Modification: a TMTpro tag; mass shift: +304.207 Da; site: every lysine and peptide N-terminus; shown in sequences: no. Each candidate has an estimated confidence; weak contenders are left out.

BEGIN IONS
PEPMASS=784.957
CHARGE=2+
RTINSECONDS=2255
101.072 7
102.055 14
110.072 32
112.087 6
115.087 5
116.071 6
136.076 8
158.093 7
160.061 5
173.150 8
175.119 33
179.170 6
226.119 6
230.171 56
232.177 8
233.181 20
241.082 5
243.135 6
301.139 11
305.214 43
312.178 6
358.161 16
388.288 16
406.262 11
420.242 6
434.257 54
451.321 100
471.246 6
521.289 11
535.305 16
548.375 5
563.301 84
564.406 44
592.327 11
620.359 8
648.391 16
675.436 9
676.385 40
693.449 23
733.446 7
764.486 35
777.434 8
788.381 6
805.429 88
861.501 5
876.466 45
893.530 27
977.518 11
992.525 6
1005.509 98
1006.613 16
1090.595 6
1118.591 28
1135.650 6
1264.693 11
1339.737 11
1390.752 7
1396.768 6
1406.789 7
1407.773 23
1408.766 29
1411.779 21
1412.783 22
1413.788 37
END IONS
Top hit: EEIEAEIK
Probability correct: 99%
Other candidates: none found
Modified residues: only the fixed ones | Calculated mass: 1567.8954 Da | Backbone bonds with an ion: 7 of 7 | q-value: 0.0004 | From protein: 26S proteasome non-ATPase regulatory subunit 9 (Psmd9, Q9CR00) | Location: 31-38 | Measured neutral mass: 1567.899 Da | Stretches of unproven order: none
Ions assigned:
ion	m/z
imm(E)	102.06
internal EI	243.14
intact tag	305.21
a1	406.26
b1	434.26
y1	451.32
a2	535.31
b2	563.30
y2	564.41
a3	648.39
y3-18	675.44
b3	676.39
y3	693.45
y4	764.49
a4	777.43
b4	805.43
b5	876.47
y5	893.53
a6	977.52
b6	1005.51
y6	1006.61
a7	1090.60
b7	1118.59
y7	1135.65

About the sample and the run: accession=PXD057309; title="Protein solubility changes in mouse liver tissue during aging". Taxonomy: Mus musculus. Conditions of this sample: run type: fraction series; material: liver; fraction: 15. Digestion: trypsin. The instrument was Orbitrap Exploris 480, and the fragmentation method was HCD.